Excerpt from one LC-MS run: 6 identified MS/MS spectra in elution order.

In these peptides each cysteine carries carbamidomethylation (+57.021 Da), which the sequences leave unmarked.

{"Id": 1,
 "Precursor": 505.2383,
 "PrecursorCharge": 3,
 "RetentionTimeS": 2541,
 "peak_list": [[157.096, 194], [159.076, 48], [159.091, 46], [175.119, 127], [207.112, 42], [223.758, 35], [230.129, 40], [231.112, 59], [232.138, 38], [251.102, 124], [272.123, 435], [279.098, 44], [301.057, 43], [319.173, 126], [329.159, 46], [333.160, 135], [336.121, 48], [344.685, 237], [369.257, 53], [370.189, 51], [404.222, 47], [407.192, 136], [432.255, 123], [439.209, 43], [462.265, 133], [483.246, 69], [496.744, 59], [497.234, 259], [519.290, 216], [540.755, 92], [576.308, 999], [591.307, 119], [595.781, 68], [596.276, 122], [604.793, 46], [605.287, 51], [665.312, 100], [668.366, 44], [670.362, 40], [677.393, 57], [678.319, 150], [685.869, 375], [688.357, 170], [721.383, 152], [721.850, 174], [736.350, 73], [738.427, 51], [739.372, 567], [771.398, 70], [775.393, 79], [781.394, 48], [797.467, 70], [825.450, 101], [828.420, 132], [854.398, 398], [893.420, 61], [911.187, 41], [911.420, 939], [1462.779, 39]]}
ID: ASFQDHGPEEQLR
Confidence: probable
What each peak is: b2 159.076, y1 175.119, y8^2+ 483.246, y9^2+ 540.755, y10-H2O^2+ 595.781, y10-NH3^2+ 596.276, y11^2+ 678.319, y6 771.398, y7 828.420
Likely interfering peptide: VGDYGSLSGR, charge 2, m/z 505.75; its peaks: b2 157.096, y2 232.138, b3 272.123, y3 319.173, y4 432.255, y5 519.290, y6 576.308, y7 739.372, y8 854.398, y9 911.420

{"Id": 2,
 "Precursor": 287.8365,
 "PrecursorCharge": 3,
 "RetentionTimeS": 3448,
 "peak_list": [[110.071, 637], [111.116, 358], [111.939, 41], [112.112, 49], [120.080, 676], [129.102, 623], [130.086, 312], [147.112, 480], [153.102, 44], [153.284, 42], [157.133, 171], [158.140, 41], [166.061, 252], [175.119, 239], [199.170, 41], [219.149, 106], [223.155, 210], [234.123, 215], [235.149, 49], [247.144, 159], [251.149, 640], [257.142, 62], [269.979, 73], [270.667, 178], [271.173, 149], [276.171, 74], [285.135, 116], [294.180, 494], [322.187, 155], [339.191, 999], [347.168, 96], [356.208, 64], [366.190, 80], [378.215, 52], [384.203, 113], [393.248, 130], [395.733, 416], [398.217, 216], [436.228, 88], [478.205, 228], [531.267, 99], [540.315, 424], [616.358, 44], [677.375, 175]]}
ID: ALHFVFK
Confidence: confident
What each peak is: imm. H 110.071, imm. F 120.080, y1-H2O 129.102, y1-NH3 130.086, y1 147.112, a2 157.133, FV-CO internal 219.149, LH-CO internal 223.155, FV internal 247.144, LH internal 251.149, y2-H2O 276.171, HF internal 285.135, y2 294.180, b3 322.187, y5^2+ 339.191, HFV internal 384.203, y3 393.248, y6^2+ 395.733, LHF internal 398.217, HFVF internal 531.267, y4 540.315, y5 677.375

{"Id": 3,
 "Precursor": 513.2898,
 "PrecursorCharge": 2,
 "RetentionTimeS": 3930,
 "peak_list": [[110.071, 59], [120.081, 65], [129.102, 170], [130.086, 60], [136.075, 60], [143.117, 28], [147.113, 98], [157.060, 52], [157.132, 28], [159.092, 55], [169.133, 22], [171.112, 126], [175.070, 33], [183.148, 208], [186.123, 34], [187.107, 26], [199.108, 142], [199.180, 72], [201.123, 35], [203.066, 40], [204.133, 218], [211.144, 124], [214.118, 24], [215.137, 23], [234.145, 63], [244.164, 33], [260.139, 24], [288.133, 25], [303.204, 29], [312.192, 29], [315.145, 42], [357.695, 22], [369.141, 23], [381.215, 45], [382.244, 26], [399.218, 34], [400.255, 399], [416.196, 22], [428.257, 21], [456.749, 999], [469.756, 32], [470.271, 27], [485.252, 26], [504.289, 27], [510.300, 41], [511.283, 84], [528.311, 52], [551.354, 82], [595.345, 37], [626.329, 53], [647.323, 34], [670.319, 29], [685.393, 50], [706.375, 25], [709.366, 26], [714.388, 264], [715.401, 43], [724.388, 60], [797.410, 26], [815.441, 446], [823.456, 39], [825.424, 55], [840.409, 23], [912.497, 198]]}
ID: LPTWQPVGK
Confidence: confident
What each peak is: y1-H2O 129.102, y1-NH3 130.086, y1 147.113, imm. W 159.092, PT-CO internal 171.112, a2 183.148, y2-H2O 186.123, y2-NH3 187.107, PT internal 199.108, y2 204.133, b2 211.144, TW-CO internal 260.139, TW internal 288.133, y3 303.204, b3 312.192, WQ internal 315.145, y6^2+ 357.695, y4-H2O 382.244, y7-H2O^2+ 399.218, y4 400.255, y8^2+ 456.749, precursor-H2O^2+ 504.289, y5-NH3 511.283, y5 528.311, b5 626.329, PTWQPV internal 709.366, y6 714.388, y7 815.441, y8 912.497

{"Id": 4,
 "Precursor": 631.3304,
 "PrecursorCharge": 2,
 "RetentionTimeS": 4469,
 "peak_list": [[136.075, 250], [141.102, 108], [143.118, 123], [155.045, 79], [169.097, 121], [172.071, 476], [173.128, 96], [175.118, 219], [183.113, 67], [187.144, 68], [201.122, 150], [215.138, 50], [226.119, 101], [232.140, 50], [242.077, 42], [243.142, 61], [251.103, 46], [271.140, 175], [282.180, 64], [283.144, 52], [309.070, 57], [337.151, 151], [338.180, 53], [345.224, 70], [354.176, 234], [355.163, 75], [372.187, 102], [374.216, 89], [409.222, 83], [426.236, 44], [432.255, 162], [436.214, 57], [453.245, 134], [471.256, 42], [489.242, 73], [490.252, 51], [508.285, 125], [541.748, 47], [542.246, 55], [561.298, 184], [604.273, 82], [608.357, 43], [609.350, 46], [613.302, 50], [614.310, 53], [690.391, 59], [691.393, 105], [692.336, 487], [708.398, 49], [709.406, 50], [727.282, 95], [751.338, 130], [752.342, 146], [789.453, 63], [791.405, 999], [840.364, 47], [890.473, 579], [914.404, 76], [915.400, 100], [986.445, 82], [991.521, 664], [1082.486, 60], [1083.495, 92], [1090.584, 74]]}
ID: GNVTVVMESIGR
Confidence: confident
What each peak is: b2-NH3 155.045, b2 172.071, VT-CO internal 173.128, y1 175.118, VT-H2O internal 183.113, VT internal 201.122, y2 232.140, a3 243.142, b3 271.140, y3 345.224, b4-H2O 354.176, b4-NH3 355.163, b4 372.187, y4 432.255, b5-H2O 453.245, b5 471.256, y5 561.298, y6 692.336, y7 791.405, y8 890.473, y9 991.521, y10 1090.584

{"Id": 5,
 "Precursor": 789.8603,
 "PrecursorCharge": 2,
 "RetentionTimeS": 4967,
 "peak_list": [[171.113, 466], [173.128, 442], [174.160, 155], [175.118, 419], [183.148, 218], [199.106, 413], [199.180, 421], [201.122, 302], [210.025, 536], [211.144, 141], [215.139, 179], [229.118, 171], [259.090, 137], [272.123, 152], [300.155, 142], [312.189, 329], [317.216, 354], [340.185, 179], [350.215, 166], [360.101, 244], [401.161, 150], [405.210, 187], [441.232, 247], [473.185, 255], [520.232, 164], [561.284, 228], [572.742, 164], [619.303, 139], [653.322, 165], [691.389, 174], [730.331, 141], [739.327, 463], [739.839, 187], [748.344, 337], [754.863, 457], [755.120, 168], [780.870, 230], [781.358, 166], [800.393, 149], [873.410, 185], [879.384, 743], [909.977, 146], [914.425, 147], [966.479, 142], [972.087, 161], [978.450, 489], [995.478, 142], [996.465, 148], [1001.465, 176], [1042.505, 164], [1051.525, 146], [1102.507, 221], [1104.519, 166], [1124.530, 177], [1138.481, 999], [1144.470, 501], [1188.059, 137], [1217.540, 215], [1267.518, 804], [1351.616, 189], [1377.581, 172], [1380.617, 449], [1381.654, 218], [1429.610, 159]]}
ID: TPLECVMEVDTER
Confidence: confident
What each peak is: a2 171.113, y1 175.118, PL-CO internal 183.148, b2 199.106, EV-CO internal 201.122, PL internal 211.144, EV internal 229.118, b3 312.189, PLE internal 340.185, y3 405.210, b4 441.232, y4 520.232, y5 619.303, y6-H2O 730.331, y12^2+ 739.327, y6 748.344, y7 879.384, y8 978.450, y9 1138.481, y10 1267.518, y11 1380.617

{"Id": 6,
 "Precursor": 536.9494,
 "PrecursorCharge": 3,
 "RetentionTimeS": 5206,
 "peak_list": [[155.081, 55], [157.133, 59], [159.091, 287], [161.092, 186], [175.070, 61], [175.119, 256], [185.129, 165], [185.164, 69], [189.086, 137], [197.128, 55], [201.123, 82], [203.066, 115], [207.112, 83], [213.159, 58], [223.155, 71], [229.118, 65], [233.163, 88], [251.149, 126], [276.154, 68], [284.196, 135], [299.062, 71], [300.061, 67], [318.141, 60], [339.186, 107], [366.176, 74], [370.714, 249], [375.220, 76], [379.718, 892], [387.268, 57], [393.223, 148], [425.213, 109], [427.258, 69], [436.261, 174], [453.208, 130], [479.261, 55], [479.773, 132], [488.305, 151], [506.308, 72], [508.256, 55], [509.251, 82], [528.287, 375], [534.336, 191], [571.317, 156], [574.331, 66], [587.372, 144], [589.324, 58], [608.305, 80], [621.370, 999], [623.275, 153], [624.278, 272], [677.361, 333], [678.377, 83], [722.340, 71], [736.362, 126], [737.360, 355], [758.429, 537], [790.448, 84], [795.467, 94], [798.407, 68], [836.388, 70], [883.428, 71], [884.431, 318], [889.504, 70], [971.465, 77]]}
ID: HLDLENNWVLVEK
Confidence: probable
What each peak is: imm. W 159.091, a2 223.155, b2 251.149, y2 276.154, b3 366.176, y3 375.220, b4 479.261, y4 488.305, y5 587.372, b5 608.305, b6 722.340, b7 836.388
Likely interfering peptide: TSFLDDAFR, charge 2, m/z 536.26; its peaks: y1 175.119, b2 189.086, y3 393.223, y5 623.275, y6 736.362, y7 883.428

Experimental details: Organism(s): Cricetulus griseus. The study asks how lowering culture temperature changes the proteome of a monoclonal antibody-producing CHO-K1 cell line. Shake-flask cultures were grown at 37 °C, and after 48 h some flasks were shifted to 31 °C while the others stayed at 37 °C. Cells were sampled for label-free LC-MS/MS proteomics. Recorded for this sample: strain: CHO-K1 (monoclonal antibody producing); material: cells; medium: SFM-II; treatment: temperature shift to 31 °C. The digesting enzyme was trypsin. Peptides were fragmented with HCD and the spectra were recorded on Orbitrap Eclipse.